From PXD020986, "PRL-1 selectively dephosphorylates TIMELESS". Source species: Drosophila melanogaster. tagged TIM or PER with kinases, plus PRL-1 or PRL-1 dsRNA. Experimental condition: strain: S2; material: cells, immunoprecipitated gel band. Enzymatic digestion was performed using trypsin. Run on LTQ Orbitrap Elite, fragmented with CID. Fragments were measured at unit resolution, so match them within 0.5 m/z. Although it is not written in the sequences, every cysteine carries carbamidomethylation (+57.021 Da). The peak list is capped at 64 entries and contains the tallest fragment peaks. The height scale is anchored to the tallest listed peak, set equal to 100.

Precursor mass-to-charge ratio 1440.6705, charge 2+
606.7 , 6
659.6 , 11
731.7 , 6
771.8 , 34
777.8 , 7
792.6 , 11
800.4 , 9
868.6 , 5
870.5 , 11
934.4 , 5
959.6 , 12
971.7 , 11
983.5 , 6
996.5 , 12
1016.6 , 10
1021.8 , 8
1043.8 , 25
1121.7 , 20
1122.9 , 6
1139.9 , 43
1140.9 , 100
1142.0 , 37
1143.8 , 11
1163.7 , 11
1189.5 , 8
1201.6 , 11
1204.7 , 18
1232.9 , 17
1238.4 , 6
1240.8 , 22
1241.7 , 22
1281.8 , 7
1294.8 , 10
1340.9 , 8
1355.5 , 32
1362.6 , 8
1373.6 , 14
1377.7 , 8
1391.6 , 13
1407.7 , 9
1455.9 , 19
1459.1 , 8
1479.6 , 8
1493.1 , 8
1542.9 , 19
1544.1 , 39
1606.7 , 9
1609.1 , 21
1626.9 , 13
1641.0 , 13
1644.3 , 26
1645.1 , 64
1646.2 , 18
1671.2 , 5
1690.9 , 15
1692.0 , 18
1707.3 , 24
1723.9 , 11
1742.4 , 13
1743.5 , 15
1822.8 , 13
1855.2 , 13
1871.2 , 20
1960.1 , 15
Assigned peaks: y7+ 771.8, y8+ +V 870.5, y9+ +T 971.7, y11+ +PA 1139.9, y12+ +T 1240.8, y14+ +TN 1455.9, y15+ +S 1542.9, y18+ +QVT 1871.2, b15+ 1641.0, b13-H2O+ 1407.7, b16-H2O+ 1723.9, y11-H2O+ or b10-NH3+ 1121.7
Peptide candidates:
- SNTDNEFSDQVTSTNTPATVLSEGPIR (good)
Molecular formula: C119H190N34O49; Mass error: -5.4 ppm; Explained intensity: 22%; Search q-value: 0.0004; Taxon: Drosophila melanogaster; Precursor neutral mass: 2879.326 Da